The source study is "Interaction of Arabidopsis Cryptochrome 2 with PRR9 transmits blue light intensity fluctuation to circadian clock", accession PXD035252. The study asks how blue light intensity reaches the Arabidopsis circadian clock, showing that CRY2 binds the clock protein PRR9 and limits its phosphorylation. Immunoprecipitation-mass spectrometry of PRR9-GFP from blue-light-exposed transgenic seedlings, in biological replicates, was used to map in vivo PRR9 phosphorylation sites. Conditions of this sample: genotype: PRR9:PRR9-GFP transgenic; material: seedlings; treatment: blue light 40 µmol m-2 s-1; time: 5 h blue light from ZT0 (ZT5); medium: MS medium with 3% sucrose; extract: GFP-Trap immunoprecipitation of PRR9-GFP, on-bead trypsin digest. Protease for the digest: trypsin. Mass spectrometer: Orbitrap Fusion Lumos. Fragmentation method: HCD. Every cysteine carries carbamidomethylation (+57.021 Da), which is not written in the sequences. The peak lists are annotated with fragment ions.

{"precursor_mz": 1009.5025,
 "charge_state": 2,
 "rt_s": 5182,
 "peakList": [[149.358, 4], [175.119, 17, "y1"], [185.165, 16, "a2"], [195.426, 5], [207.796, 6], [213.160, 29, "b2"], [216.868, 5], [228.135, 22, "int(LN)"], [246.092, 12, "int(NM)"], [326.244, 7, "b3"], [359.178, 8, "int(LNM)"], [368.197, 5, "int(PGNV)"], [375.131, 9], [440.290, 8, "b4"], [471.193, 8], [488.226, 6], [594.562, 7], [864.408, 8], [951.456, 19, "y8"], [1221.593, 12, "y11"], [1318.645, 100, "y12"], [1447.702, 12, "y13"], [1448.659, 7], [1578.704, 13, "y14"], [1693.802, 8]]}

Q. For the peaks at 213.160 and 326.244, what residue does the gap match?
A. Peak-to-peak difference 113.084; matches leucine or isoleucine (L/I), residue mass 113.084.

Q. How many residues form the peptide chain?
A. Length: 18 residues.

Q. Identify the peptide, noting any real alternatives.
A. IVLNMEPGNVSANEIFDR
Assignment confidence: 99%

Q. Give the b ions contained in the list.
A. b2, b3 and b4.

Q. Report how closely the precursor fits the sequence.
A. Error -1.7 ppm vs. calculated m/z 1009.5042.

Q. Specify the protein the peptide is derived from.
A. Protein PHOX4 (PHOX4, F4JTI1), residues 150 to 167; the same sequence is also encoded elsewhere (other genes: 1).